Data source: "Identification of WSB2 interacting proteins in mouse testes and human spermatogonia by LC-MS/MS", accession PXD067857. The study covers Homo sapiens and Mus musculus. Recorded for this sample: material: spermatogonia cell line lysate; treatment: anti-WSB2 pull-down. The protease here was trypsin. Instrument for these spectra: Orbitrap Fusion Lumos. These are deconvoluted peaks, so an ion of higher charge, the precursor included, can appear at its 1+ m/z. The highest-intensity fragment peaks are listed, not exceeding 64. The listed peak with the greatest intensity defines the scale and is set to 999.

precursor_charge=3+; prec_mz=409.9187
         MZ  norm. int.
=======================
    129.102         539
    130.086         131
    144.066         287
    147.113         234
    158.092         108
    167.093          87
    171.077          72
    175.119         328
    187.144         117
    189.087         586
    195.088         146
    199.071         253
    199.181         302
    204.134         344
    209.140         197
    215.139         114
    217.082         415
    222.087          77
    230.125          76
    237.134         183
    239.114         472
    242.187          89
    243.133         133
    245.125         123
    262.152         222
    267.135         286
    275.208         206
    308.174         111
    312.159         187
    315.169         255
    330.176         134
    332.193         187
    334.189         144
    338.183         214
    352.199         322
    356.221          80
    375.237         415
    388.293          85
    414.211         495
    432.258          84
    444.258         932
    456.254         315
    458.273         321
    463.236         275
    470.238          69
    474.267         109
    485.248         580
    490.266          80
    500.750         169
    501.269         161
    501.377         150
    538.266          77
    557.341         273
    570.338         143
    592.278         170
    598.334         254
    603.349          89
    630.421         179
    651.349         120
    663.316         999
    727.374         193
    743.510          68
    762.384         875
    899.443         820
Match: RQEALELIKK (firm)
Molecular formula: C54H98N16O16
Monoisotopic mass: 1226.7347 Da
Error: -0.3 ppm
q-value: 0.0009
Protein match: Complement C3 (C3, P01027)
Position in protein: 1042-1051
Measured neutral mass: 1226.734 Da
Peak annotations: [(485.248, "b4"), (129.102, "y1-H2O"), (414.211, "b3"), (598.334, "b5"), (147.113, "y1"), (275.208, "y2"), (727.374, "b6"), (630.421, "y5"), (501.377, "y4"), (570.338, "a5"), (130.086, "y1-NH3"), (388.293, "y3"), (743.510, "y6")]